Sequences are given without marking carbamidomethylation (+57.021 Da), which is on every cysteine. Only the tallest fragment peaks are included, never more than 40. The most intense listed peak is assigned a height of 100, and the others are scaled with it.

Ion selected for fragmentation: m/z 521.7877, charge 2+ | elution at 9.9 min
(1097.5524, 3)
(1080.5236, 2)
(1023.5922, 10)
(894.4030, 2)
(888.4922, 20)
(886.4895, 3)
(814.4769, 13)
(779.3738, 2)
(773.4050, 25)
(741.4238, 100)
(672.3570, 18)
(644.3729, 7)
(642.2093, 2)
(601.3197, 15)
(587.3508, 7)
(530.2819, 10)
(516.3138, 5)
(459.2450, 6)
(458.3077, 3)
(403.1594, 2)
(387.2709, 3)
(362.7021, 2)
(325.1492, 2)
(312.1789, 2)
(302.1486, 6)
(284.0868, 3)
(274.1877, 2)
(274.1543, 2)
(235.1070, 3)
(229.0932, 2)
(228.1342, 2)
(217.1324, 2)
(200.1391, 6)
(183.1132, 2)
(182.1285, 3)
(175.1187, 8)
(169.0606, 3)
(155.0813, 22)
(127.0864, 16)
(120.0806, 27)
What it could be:
1. GPFPQELVR 99%
Modifications: none
Chemical formula: C48H75N13O13
Mass error: +0.1 ppm
Share of listed intensity explained: 59%
Backbone bonds with an ion: 7 of 8
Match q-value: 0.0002
Neutral mass: 1041.561 Da
Order not fixed by the main ion series: G1-P2
What each peak is: 120.0806 [imm F], 127.0864 [a2], 155.0813 [b2], 175.1187 [y1], 274.1543 [a3], 274.1877 [y2], 302.1486 [b3], 362.7021 [y6-NH3^2+], 387.2709 [y3], 516.3138 [y4], 644.3729 [y5], 741.4238 [y6], 888.4922 [y7]

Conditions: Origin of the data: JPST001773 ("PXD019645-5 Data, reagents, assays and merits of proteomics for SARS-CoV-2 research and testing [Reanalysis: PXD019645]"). Digestion enzyme: trypsin. The mass spectrometer used for acquisition was Orbitrap Fusion Lumos.